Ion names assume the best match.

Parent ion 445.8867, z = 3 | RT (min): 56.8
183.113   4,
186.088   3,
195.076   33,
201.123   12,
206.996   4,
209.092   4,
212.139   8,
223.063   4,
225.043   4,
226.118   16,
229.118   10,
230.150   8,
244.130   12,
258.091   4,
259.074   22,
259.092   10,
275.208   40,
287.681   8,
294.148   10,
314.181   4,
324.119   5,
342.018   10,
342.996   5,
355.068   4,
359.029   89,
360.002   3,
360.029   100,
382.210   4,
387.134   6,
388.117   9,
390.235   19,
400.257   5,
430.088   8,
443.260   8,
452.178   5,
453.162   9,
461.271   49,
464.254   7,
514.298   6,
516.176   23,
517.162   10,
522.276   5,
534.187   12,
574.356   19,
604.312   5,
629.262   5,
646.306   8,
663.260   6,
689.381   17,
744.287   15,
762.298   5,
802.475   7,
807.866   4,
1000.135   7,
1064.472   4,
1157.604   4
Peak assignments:
mz,ion
275.21,y_2 +KK
390.24,y_3 +D
461.27,y_4 +A
574.36,y_5 +L
287.68,y_5 2+
689.38,y_6 +D
802.48,y_7 +L
534.19,b_4
762.30,b_6 +LD
443.26,y_4-H2O
258.09,b_2-H2O
259.07,b_2-NH3
387.13,b_3-H2O
388.12,b_3-NH3
516.18,b_4-H2O
517.16,b_4-NH3
629.26,b_5-H2O
744.29,b_6-H2O
Call: QM(+15.99)EELDLADKK (99%)
Modified residues: oxidation on M2
Elemental formula: C55H94N14O22S
Monoisotopic mass: 1334.6388 Da
Intensity explained: 38%
Backbone bonds with an ion: 6 of 10
Species: Chlorobaculum tepidum
Order not fixed by the main ion series: Q1-E4

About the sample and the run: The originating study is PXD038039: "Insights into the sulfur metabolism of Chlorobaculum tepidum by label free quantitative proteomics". The sample was sourced from Chlorobaculum tepidum TLS. Sample details: material: whole cell lysate; time: 20 hours post incubation. The sample was digested using trypsin. Fragment ions were generated by HCD.